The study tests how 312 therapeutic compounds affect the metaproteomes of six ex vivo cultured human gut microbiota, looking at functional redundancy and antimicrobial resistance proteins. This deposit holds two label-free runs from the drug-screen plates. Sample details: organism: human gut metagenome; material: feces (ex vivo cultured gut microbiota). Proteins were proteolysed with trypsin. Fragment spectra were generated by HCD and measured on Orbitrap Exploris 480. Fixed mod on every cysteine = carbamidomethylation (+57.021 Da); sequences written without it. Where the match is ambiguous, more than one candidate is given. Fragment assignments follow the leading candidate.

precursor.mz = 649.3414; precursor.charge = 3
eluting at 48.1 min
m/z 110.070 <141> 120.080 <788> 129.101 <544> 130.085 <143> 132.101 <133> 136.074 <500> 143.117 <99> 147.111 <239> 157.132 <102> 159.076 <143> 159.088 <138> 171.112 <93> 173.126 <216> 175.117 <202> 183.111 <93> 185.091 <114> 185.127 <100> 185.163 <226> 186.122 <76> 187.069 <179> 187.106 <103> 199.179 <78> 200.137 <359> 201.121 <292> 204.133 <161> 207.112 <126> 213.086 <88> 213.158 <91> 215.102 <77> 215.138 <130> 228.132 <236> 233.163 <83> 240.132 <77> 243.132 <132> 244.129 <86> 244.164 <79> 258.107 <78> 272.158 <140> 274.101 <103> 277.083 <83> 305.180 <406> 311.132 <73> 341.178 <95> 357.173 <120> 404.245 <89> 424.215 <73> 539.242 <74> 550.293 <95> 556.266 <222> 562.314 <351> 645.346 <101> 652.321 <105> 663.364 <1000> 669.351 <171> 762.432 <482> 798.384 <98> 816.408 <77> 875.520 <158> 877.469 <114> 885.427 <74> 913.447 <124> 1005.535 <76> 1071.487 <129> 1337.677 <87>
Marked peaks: 147.111 y1 +K, 204.133 y2 +G, 305.180 y3 +T, 404.245 y4 +V, 562.314 y6 +GT, 663.364 y7 +T, 762.432 y8 +V, 875.520 y9 +L, 228.132 b2 +NL, 357.173 b3 +E, 556.266 b5 +QA, 669.351 b6 +L, 798.384 b7 +E, 885.427 b8 +S, 1071.487 b10 +GE, 129.101 y1-H2O, 130.085 y1-NH3, 186.122 y2-H2O, 187.106 y2-NH3, 645.346 y7-H2O, 539.242 b5-NH3, 652.321 b6-NH3, 200.137 a2, 157.132 int AL-CO, 159.076 int TG, 173.126 int VT-CO, 183.111 int VT-H2O, 185.127 int AL, 185.163 int LV-CO, 187.069 int GE, 201.121 int VT, 213.158 int LV, 215.138 int LE-CO, 243.132 int LE, 258.107 int EQ, 274.101 int ESG
Call: NLEQALESGELVTGTVTGK [99%]
Elemental formula: C82H140N22O32
Backbone bonds with an ion: 14 of 18
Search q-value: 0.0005
Measured neutral mass: 1945.002 Da
Residues the ladder does not order: N1-L2, Q4-A5, G9-E10, G14-T15